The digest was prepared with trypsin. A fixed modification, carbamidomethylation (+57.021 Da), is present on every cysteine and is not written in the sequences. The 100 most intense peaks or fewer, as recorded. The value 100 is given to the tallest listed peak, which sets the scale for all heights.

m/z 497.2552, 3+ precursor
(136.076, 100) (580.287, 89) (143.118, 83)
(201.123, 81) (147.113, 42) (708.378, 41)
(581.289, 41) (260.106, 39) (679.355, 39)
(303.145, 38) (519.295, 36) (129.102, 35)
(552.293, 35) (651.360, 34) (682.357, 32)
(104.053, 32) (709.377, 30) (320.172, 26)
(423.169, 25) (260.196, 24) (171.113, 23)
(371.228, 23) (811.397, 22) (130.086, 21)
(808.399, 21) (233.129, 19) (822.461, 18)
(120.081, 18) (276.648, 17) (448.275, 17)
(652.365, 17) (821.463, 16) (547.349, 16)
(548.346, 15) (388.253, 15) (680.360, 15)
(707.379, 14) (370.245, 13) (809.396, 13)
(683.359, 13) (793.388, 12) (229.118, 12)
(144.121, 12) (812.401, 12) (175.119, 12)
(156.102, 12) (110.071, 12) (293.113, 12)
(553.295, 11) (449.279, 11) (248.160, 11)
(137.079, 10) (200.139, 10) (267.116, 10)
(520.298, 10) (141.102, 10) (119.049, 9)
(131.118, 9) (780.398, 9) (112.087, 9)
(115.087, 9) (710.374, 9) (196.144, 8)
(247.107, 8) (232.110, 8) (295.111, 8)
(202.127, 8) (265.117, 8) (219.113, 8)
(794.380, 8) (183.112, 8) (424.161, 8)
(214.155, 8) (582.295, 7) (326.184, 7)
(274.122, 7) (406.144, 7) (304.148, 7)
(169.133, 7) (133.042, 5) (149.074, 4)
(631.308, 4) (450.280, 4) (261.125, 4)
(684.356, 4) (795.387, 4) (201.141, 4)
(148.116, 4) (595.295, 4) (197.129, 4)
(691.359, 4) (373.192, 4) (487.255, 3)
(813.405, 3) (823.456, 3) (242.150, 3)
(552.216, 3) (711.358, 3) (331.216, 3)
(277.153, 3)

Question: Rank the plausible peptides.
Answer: YRPYVEYMQIK
Confidence: secure, 99%

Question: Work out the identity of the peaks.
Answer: 104.053 = immonium M, 112.087 = immonium R-NH3, 129.102 = y1-H2O, 130.086 = y1-NH3, 136.076 = immonium Y, 137.079 = immonium Y iso1, 147.113 = y1, 148.116 = y1 iso1, 260.196 = y2, 303.145 = b2-NH3, 304.148 = b2-NH3 iso1, 320.172 = b2, 370.245 = y3-H2O, 371.228 = y3-NH3, 373.192 = int MQI, 388.253 = y3, 423.169 = int YMQ, 519.295 = y4, 520.298 = y4 iso1, 552.293 = a4, 553.295 = a4 iso1, 580.287 = b4, 581.289 = b4 iso1, 582.295 = b4 iso2, 651.360 = a5, 652.365 = a5 iso1, 679.355 = b5, 680.360 = b5 iso1, 682.357 = y5, 683.359 = y5 iso1, 684.356 = y5 iso2, 780.398 = a6, 793.388 = y6-H2O, 794.380 = y6-NH3, 795.387 = y6-NH3 iso1, 808.399 = b6, 809.396 = b6 iso1, 811.397 = y6, 812.401 = y6 iso1, 813.405 = y6 iso2

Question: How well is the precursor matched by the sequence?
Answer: Calculated m/z: 497.2551; error: +0.2 ppm.

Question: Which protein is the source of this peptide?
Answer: Outer membrane protein assembly factor BamD (bamD, O25930, Helicobacter pylori), residues 154 to 164.